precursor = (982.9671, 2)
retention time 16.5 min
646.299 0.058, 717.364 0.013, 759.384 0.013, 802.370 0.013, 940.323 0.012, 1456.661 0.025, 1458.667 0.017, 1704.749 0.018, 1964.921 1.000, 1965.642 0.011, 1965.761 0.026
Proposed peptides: {"LFTFHADIC[Carbamidomethyl]TLPDTE[Carbamidomethyl]K": 0.20, "LFTFHADIC[Carbamidomethyl]TLPD[Carbamidomethyl]TEK": 0.15}
Localization is not certain.
Observed mass: 1963.920 Da
Fragment ions, taking the likeliest candidate:
646.30 → y5
759.38 → y6
1456.66 → y12
802.37 → y13++
717.36 → b6
1964.92 → prec

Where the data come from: Derived from Mus musculus. Experimental condition: material: zona pellucida from MII oocytes. The protease used was trypsin.